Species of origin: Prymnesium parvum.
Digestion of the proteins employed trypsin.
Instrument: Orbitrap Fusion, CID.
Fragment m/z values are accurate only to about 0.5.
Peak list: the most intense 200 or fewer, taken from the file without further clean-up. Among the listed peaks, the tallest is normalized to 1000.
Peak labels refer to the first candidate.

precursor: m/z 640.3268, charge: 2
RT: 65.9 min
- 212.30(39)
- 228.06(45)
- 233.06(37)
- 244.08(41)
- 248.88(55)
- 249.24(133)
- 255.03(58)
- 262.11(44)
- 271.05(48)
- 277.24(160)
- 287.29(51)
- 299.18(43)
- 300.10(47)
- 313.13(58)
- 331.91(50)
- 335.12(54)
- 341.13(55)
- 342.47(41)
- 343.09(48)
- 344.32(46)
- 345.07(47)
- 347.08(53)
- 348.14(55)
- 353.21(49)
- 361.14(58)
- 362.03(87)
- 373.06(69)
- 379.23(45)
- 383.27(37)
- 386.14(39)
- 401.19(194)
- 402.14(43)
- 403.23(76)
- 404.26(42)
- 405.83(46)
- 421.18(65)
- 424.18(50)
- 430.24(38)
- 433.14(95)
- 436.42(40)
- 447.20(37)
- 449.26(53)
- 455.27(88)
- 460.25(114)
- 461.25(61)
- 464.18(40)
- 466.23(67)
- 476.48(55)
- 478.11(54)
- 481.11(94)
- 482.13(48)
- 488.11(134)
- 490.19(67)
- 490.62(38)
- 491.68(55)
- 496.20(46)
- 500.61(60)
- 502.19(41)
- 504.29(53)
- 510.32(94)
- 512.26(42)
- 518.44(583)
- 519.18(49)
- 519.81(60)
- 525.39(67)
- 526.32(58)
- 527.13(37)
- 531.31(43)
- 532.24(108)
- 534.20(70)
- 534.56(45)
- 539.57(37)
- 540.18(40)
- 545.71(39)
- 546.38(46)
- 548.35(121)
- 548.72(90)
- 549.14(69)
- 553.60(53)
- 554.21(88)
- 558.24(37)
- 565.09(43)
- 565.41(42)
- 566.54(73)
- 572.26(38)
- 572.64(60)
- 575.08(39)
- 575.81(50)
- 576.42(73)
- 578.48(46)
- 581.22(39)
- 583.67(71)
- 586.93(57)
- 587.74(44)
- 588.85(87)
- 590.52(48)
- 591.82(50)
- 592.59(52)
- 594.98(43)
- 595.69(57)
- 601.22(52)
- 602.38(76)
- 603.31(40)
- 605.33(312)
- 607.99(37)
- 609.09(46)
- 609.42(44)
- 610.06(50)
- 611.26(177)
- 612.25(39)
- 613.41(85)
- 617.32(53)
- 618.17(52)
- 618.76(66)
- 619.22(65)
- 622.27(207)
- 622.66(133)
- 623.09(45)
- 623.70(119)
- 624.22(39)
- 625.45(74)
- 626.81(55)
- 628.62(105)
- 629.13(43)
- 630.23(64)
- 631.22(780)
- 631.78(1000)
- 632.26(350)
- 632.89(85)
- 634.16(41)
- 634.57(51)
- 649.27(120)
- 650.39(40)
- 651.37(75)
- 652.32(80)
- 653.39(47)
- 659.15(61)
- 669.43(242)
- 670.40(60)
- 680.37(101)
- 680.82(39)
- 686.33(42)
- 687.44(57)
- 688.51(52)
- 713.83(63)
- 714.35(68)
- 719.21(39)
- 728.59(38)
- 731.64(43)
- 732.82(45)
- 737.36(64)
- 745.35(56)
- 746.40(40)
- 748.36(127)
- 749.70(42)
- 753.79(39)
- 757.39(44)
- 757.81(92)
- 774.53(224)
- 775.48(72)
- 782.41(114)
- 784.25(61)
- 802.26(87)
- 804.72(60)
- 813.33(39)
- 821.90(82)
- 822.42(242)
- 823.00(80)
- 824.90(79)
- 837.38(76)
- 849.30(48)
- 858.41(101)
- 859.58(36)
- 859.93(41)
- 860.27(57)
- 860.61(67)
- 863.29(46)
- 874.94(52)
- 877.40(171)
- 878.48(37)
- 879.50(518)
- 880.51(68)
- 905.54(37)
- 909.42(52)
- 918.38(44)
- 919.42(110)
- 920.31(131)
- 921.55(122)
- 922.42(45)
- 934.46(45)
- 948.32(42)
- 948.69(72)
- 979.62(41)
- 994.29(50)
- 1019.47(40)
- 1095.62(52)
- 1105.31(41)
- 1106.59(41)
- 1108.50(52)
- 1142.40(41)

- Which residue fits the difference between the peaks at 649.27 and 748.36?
  Taking the difference yields 99.09, in agreement with valine (V), residue mass 99.07.

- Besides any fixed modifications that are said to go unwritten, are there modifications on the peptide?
  No modification to report.

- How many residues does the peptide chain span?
  The peptide has 12 residues.

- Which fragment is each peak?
  403.23 -> b4 | 433.14 -> y4 | 504.29 -> a5 | 532.24 -> b5 | 534.20 -> y5 | 548.35 -> y10^2 | 631.78 -> precursor-H2O^2 | 649.27 -> y6 | 650.39 -> y6+i | 748.36 -> y7 | 877.40 -> y8 | 878.48 -> y8+i

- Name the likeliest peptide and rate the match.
  ALFAEVDTANTK, 99%